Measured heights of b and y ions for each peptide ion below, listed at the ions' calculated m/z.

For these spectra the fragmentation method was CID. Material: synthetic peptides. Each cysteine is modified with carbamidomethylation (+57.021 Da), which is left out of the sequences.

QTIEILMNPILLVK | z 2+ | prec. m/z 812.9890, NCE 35
230.114 [0.01] [b(2)]
246.181 [0.05] [y(2)]
343.198 [0.06] [b(3)]
359.265 [0.16] [y(3)]
398.768 [0.01] [y(7)^2]
464.288 [0.03] [y(8)^2]
472.240 [0.22] [b(4)]
472.349 [0.22] [y(4)]
520.830 [0.05] [y(9)^2]
577.372 [0.10] [y(10)^2]
585.324 [0.26] [b(5)]
585.433 [0.26] [y(5)]
682.486 [0.69] [y(6)]
698.408 [0.25] [b(6)]
698.436 [0.25] [y(12)^2]
748.960 [0.10] [y(13)^2]
796.529 [0.95] [y(7)]
829.449 [0.08] [b(7)]
927.570 [1.00] [y(8)]
943.492 [0.18] [b(8)]
1040.544 [0.92] [b(9)]
1040.654 [0.92] [y(9)]
1153.629 [0.48] [b(10)]
1153.738 [0.48] [y(10)]
1266.713 [0.11] [b(11)]
1282.780 [0.26] [y(11)]
1379.797 [0.18] [b(12)]
1395.864 [0.14] [y(12)]
1478.865 [0.40] [b(13)]
1496.912 [0.04] [y(13)]

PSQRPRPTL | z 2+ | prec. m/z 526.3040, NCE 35
185.092 [0.03] [b(2)]
233.150 [0.03] [y(2)]
283.656 [0.01] [b(5)^2]
292.182 [0.01] [y(5)^2]
313.151 [0.04] [b(3)]
330.202 [0.19] [y(3)]
361.706 [0.50] [b(6)^2]
370.232 [0.07] [y(6)^2]
410.233 [0.06] [b(7)^2]
434.262 [0.22] [y(7)^2]
460.757 [1.00] [b(8)^2]
477.778 [0.17] [y(8)^2]
486.303 [0.17] [y(4)]
566.305 [0.05] [b(5)]
583.356 [0.80] [y(5)]
722.406 [0.24] [b(6)]
739.457 [0.03] [y(6)]
819.458 [0.01] [b(7)]
867.516 [0.01] [y(7)]
920.506 [0.04] [b(8)]

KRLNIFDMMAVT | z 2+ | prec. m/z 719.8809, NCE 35
219.134 [0.01] [y(2)]
285.203 [0.01] [b(2)]
290.171 [0.01] [y(3)]
398.287 [0.01] [b(3)]
421.212 [0.01] [y(4)]
444.259 [0.01] [b(7)^2]
509.779 [0.02] [b(8)^2]
512.330 [0.02] [b(4)]
552.252 [0.02] [y(5)]
575.299 [0.05] [b(9)^2]
610.818 [0.18] [b(10)^2]
625.414 [0.08] [b(5)]
655.833 [0.03] [y(11)^2]
660.352 [1.00] [b(11)^2]
667.279 [0.04] [y(6)]
772.483 [0.04] [b(6)]
814.347 [0.02] [y(7)]
887.510 [0.12] [b(7)]
927.431 [0.02] [y(8)]
1018.550 [0.06] [b(8)]
1041.474 [0.01] [y(9)]
1149.591 [0.03] [b(9)]
1154.558 [0.01] [y(10)]
1220.628 [0.03] [b(10)]
1310.660 [0.01] [y(11)]
1319.696 [0.01] [b(11)]

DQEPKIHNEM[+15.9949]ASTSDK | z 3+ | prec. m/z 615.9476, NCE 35
244.093 [0.15] [b(2)]
262.140 [0.01] [y(2)]
269.129 [0.01] [y(5)^2]
299.645 [0.01] [b(5)^2]
304.648 [0.01] [y(6)^2]
349.172 [0.01] [y(3)]
356.187 [0.04] [b(6)^2]
373.135 [0.09] [b(3)]
378.166 [0.01] [y(7)^2]
424.717 [0.04] [b(7)^2]
442.687 [0.01] [y(8)^2]
450.219 [0.03] [y(4)]
470.188 [0.01] [b(4)]
481.738 [0.08] [b(8)^2]
499.708 [0.05] [y(9)^2]
537.251 [0.05] [y(5)]
546.259 [0.10] [b(9)^2]
568.238 [0.06] [y(10)^2]
598.283 [0.07] [b(5)]
608.289 [0.05] [y(6)]
619.777 [0.01] [b(10)^2]
624.780 [0.02] [y(11)^2]
655.296 [0.02] [b(11)^2]
688.827 [0.04] [y(12)^2]
698.812 [0.01] [b(12)^2]
711.367 [0.02] [b(6)]
737.354 [1.00] [y(13)^2]
749.336 [0.01] [b(13)^2]
755.324 [0.08] [y(7)]
792.852 [0.41] [b(14)^2]
801.875 [0.25] [y(14)^2]
848.426 [0.07] [b(7)]
850.365 [0.15] [b(15)^2]
884.367 [0.05] [y(8)]
962.469 [0.01] [b(8)]
998.410 [0.05] [y(9)]
1091.512 [0.01] [b(9)]
1135.468 [0.01] [y(10)]
1248.552 [0.01] [y(11)]
1309.584 [0.01] [b(11)]

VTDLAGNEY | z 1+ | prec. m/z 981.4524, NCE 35
311.124 [0.01] [y(2)]
316.150 [0.01] [b(3)]
425.167 [0.02] [y(3)]
429.234 [0.02] [b(4)]
482.188 [0.10] [y(4)]
500.271 [0.23] [b(5)]
553.225 [0.18] [y(5)]
557.293 [0.08] [b(6)]
666.309 [0.15] [y(6)]
671.336 [0.23] [b(7)]
781.336 [0.10] [y(7)]
800.378 [1.00] [b(8)]
882.384 [0.02] [y(8)]

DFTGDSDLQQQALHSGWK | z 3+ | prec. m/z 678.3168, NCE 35
239.126 [0.01] [y(4)^2]
263.103 [0.07] [b(2)]
307.656 [0.01] [y(5)^2]
333.192 [0.01] [y(2)]
364.150 [0.05] [b(3)]
364.198 [0.05] [y(6)^2]
390.214 [0.01] [y(3)]
399.716 [0.01] [y(7)^2]
421.172 [0.01] [b(4)]
463.746 [0.01] [y(8)^2]
477.246 [0.01] [y(4)]
527.775 [0.01] [y(9)^2]
536.199 [0.01] [b(5)]
591.804 [0.02] [y(10)^2]
614.305 [0.01] [y(5)]
648.346 [0.04] [y(11)^2]
705.860 [0.02] [y(12)^2]
727.389 [0.01] [y(6)]
738.258 [0.01] [b(7)]
749.376 [0.12] [y(13)^2]
798.426 [0.01] [y(7)]
806.889 [0.10] [y(14)^2]
850.879 [0.01] [b(16)^2]
851.342 [0.01] [b(8)]
885.924 [1.00] [y(16)^2]
926.484 [0.01] [y(8)]
943.919 [0.01] [b(17)^2]
979.400 [0.01] [b(9)]
1054.543 [0.01] [y(9)]
1182.601 [0.01] [y(10)]
1306.555 [0.01] [b(12)]